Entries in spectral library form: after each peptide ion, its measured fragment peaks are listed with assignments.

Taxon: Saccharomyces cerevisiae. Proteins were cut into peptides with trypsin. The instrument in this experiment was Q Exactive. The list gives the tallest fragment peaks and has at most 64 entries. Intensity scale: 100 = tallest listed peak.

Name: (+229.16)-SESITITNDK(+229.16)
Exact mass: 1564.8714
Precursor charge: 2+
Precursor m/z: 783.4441
       m/e     Int. % annotation
   230.171        100    tag ion
   376.277         63         y1
   747.410         40         b5
   533.278         39         b3
   706.395         29         y4
   446.246         27         b2
   646.363         27         b4
   920.526         19         y6
   618.367         18         a4
   317.203         16         b1
  1190.612         16         b9
  1408.756         14
   860.495         14         b6
   729.400         14      b5-18
  1410.767         13
   570.382         12
   418.250         11         a2
   521.294         10
   819.481         10         y5
   842.483          9      b6-18
   605.347          9         y3
   188.160          8
  1120.646          8         y8
  1407.761          8
   176.160          8
   289.209          8         a1
   505.283          7         a3
   703.387          7
   544.331          7
   774.439          7   p-18(2+)
   173.150          7
  1336.719          7
   961.546          7         b7
   491.304          7         y2
   620.362          6
   331.218          6
   228.514          6
   430.289          6
   473.331          6
   377.241          6
   832.505          5         a6
   186.154          5
   595.296          5
   515.270          5      b3-18
  1390.748          5
  1075.592          4         b8
   761.435          4
   358.231          4
  1033.616          4         y7
   657.419          4
   678.407          4
   359.216          4
   163.061          4
   628.357          4      b4-18
   478.289          4
   620.304          4
   386.262          4
   175.120          4
  1208.629          4
   145.050          4
   579.337          4
   765.441          3
   175.157          3
   375.274          3
Match probability: 0.99